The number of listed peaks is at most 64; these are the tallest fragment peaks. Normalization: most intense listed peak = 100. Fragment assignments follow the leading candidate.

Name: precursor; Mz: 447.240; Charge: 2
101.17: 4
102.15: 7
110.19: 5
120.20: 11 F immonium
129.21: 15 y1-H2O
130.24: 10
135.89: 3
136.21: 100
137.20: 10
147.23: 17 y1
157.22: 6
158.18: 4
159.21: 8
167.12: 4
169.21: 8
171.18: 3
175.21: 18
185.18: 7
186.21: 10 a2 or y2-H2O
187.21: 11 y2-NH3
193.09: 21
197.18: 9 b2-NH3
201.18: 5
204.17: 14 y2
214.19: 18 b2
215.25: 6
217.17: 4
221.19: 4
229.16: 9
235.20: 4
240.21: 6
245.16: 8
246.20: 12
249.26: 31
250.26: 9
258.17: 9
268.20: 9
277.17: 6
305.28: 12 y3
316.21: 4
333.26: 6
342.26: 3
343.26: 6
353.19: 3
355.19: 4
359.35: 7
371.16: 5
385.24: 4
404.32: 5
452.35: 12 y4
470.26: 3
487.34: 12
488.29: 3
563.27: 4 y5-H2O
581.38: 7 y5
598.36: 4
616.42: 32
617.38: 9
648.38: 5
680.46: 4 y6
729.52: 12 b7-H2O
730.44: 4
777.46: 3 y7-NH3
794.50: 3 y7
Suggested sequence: VNVEFTGK (99%)
Calculated monoisotopic mass: 892.4654 Da

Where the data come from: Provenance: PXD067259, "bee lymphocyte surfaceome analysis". Organism of origin: Apis mellifera. Recorded for this sample: material: hemocytes; extract: cell-surface tryptic shaving peptides. The peptides result from digestion with trypsin. Fragmentation: HCD; instrument: Orbitrap Exploris 240. Fragment masses are of low resolution, good to about 0.5 m/z.